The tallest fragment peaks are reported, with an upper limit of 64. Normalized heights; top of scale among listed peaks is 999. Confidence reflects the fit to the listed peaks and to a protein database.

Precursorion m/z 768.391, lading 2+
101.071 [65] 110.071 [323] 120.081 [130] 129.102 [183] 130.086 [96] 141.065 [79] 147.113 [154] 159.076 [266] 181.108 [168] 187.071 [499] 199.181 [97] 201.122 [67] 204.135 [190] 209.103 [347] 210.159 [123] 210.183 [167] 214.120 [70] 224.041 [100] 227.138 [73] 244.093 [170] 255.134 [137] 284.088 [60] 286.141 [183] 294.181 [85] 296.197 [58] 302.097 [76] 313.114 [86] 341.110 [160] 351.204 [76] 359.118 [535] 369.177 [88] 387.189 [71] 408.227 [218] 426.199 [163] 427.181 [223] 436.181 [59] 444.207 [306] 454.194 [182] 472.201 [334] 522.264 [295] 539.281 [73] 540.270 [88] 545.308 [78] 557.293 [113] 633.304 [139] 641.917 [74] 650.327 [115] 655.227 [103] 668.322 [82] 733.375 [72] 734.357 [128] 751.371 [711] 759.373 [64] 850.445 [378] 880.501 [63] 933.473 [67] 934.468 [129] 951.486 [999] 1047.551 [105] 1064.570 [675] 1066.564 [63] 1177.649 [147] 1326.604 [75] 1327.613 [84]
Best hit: GEGDILTVTQNGFGK 99%
Elemental formula: C66H106N18O24 | Explained intensity: 71% | Backbone bonds with an ion: 13 of 14 | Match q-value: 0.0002 | Neutral mass: 1534.767 Da
Annotation:
951.486 → y9
751.371 → y7
1064.570 → y10
359.118 → b4
187.071 → b2
850.445 → y8
472.201 → b5
444.207 → a5
522.264 → y5
159.076 → a2
408.227 → y4
204.135 → y2
286.141 → internal-GDI
129.102 → y1-H2O
454.194 → b5-H2O
244.093 → b3
341.110 → b4-H2O
147.113 → y1
1177.649 → y11
633.304 → y6-NH3
120.081 → imm F
934.468 → y9-NH3
734.357 → y7-NH3
650.327 → y6
1047.551 → y10-NH3
130.086 → y1-NH3
668.322 → b7-H2O
302.097 → internal-EGD
351.204 → y3
733.375 → y7-H2O
201.122 → internal-TV
933.473 → y9-H2O
101.071 → imm Q
759.373 → precursor-H2O(2+)
284.088 → internal-EGD-H2O

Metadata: The peptides come from proteins digested with trypsin. Run on Q Exactive HF.